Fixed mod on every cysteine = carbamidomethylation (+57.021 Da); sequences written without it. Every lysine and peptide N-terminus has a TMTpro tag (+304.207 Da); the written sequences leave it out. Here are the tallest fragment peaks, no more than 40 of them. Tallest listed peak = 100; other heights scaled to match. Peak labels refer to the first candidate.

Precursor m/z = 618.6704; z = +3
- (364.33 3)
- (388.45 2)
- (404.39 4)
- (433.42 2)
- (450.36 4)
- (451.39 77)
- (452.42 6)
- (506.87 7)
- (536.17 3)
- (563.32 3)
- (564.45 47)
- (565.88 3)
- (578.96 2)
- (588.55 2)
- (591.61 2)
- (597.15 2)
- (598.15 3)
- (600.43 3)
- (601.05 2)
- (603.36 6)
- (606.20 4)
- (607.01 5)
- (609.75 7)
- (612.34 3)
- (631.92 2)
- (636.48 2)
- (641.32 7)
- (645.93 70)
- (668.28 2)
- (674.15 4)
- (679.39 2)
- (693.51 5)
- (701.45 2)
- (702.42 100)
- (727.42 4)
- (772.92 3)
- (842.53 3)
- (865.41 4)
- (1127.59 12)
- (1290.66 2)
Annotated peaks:
* 451.39 = y_1 +K
* 564.45 = y_2 +L
* 727.42 = y_3 +Y
* 364.33 = y_3^2+
* 842.53 = y_4 +D
* 404.39 = b_1 +V
* 636.48 = b_3 +TM
* 865.41 = b_5 +ND
* 506.87 = b_6^2+ +F
* 1127.59 = b_7 +D
* 1290.66 = b_8 +Y
* 645.93 = b_8^2+
* 702.42 = b_9^2+ +L
* 693.51 = b_9-18^2+
* 452.42 = y_1 isotope
Proposed peptide: VTMNDFDYLK
Certainty: 99%
Monoisotopic mass: 1852.9890 Da | From protein: RAC-beta serine/threonine-protein kinase (AKT2, P31751) | Residues: 147-156 | Observed mass: 1852.989 Da | Order not fixed by the main ion series: T2-M3, N4-D5

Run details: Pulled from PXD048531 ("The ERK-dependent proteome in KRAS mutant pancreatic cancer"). Species: Homo sapiens. The study maps ERK-dependent protein and phosphosite changes in KRAS mutant pancreatic cancer cell lines treated with the selective ERK1/2 inhibitor SCH772984 or DMSO for 1 and 24 h. Each cell line forms one TMTpro 16-plex set (quadruplicates per condition and time), fractionated by high-pH reversed phase and analysed for global proteome and Fe-NTA/TiO2-enriched phosphoproteome. The sample: material: cultured cells; health: pancreatic ductal adenocarcinoma (KRAS mutant); extract: total peptides (global proteome); multiplexed conditions: SCH772984 1 uM vs vehicle (DMSO), 1 h and 24 h; fraction: 8. Proteins were proteolysed with trypsin. Mass spectrometer Orbitrap Fusion Lumos, fragmentation CID. Fragment m/z values are accurate only to about 0.5.